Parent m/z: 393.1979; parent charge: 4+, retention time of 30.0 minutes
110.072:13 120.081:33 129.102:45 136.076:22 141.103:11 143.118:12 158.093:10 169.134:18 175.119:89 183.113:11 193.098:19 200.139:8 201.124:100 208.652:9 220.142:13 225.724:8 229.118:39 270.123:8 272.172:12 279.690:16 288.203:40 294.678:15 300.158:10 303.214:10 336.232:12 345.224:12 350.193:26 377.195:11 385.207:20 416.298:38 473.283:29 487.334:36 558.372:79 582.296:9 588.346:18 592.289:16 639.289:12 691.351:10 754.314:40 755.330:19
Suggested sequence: VGYRFDDEGN[+0.9840]KIR - 70%; alternatively other - 30%
What each peak is: F immonium (120.081); a(2) (129.102); Y immonium (136.076); y(1)-NH3 (158.093); y(1) (175.119); y(3)-NH3++ (200.139); y(3)++ (208.652); y(2) (288.203); y(5)++ (294.678); y(6)-H2O++ (350.193); int(GYR) (377.195); y(3) (416.298); y(5) (588.346)

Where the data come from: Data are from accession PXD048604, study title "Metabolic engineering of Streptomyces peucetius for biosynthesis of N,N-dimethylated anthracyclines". The sample analysed here came from Streptomyces peucetius subsp. caesius. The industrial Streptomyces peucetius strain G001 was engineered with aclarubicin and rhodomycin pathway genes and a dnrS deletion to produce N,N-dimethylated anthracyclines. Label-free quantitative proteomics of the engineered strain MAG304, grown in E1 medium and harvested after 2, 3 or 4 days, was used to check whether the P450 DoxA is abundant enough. Digestion protease: trypsin. The instrument in this experiment was Q Exactive HF; ions were fragmented by HCD.